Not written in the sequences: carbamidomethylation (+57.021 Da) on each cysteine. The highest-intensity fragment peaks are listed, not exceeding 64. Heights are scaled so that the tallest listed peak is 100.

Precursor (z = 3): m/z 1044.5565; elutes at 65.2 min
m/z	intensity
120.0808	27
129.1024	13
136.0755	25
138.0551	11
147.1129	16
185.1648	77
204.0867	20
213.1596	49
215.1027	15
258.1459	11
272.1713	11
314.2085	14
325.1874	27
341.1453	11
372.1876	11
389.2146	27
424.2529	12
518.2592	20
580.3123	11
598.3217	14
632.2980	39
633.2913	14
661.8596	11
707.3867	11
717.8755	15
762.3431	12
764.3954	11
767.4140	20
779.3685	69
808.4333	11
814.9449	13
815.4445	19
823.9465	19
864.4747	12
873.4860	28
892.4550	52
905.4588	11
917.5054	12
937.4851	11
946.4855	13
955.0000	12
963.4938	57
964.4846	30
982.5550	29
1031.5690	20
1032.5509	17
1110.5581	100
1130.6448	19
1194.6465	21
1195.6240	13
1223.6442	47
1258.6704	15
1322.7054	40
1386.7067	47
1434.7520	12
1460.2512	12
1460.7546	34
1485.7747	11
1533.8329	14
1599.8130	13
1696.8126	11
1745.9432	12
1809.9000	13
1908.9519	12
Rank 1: VLTGSGTPLRPDQPLNVYLFALFNENQK
Confidence in the match: 99%
Chemical formula: C143H223N37O42
Precursor error: +0.8 ppm
Backbone bonds with an ion: 17 of 27
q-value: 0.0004
Source protein: glucan endo-1,3-beta-D-glucosidase (OLEA9_A078014, A0A8S0UNL5)
Taxon: Olea europaea
Measured neutral mass: 3130.648 Da
Interpreted peaks:
147.1129,y1 +K
389.2146,y3 +NQ
518.2592,y4 +E
632.2980,y5 +N
779.3685,y6 +F
892.4550,y7 +L
963.4938,y8 +A
1110.5581,y9 +F
1223.6442,y10 +L
1386.7067,y11 +Y
1485.7747,y12 +V
1599.8130,y13 +N
1258.6704,y21^2
1460.2512,y26^2
213.1596,b2 +VL
314.2085,b3 +T
1194.6465,b12
1322.7054,b13 +Q
661.8596,b13^2
823.9465,b16^2 +PLN
1745.9432,b17 +V
873.4860,b17^2
129.1024,y1-H2O
258.1459,y2-NH3
372.1876,y3-NH3
762.3431,y6-NH3
598.3217,b7-H2O
814.9449,b16-H2O^2
864.4747,b17-H2O^2
185.1648,a2
325.1874,int. PLN
341.1453,int. PDQ
424.2529,int. PLNV
707.3867,int. PLRPDQ
120.0808,immonium F
136.0755,immonium Y
815.4445,b16-H2O^2 iso1
1460.7546,y26^2 iso1

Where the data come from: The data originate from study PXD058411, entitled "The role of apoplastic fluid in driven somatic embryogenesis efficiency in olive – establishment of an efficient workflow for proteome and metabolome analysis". Organism of origin: Olea europaea subsp. europaea. The sample: strain: cultivar Galega vulgar, embryogenic line; material: conditioned culture medium (secretome). Protease for the digest: trypsin. MS instrument: Orbitrap Exploris 240.